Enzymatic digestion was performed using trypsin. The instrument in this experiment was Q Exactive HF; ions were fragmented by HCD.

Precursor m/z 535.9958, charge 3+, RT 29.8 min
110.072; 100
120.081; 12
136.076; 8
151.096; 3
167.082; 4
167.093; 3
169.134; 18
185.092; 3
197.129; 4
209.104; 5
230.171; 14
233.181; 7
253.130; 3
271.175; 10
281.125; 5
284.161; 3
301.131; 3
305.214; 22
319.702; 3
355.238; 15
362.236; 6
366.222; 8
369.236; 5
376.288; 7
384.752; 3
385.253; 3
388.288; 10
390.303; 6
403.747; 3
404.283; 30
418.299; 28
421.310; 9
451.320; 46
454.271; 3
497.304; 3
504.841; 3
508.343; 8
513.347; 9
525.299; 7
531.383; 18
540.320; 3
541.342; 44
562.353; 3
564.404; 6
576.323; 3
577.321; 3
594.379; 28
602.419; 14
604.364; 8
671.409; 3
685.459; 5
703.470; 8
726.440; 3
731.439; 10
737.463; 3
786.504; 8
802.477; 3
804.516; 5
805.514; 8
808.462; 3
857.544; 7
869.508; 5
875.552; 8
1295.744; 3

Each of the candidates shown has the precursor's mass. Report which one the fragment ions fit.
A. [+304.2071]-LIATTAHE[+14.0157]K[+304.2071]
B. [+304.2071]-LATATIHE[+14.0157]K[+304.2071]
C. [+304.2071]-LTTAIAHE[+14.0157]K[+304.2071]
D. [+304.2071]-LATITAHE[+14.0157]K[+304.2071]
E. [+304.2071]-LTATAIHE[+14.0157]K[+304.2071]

Answer: A

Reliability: good
Marked peaks: immonium H = 110.072, y1 = 451.320, b1 = 418.299, y2 = 594.379, cleaved tag = 305.214, b2 = 531.383, b3 = 602.419, y3 = 731.439, b6 = 875.552, y3^2 = 366.222, b5-H2O = 786.504, b4 = 703.470, b6-H2O = 857.544, a1 = 390.303, b5 = 804.516, internal AH = 209.104, b4-H2O = 685.459, internal HE[+14.0157] = 281.125, internal HE[+14.0157]-CO = 253.130, y4 = 802.477